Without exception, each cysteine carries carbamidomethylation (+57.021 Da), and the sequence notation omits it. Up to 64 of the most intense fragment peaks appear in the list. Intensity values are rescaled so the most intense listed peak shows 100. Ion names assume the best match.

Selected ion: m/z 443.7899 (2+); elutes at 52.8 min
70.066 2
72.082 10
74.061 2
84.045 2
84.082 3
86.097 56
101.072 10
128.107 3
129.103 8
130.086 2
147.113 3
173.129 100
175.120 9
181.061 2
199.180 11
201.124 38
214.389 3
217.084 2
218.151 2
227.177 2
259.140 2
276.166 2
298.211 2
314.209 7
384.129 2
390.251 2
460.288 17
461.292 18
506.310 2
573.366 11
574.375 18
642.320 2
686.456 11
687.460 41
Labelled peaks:
imm(V)	72.082
a1	74.061
imm(L/I)	86.097
a2	173.129
y1	175.120
internal LI-CO	199.180
b2	201.124
internal LI	227.177
y2-NH3	259.140
y2	276.166
internal LIA	298.211
b3	314.209
y4	460.288
y6	686.456
Interpretation: TVLIALTR
Confidence: confident
Modified residues: none
Precursor error: +0.6 ppm
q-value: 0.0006
Precursor neutral mass: 885.565 Da
Residues the ladder does not order: T1-V2, A5-L6

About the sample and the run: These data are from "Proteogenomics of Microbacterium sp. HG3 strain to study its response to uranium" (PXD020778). Organism: Microbacterium sp. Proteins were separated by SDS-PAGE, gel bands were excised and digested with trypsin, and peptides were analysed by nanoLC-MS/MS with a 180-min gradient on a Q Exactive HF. Sample conditions: strain: HG3. Digested with trypsin. Note that the instrument was Q Exactive HF.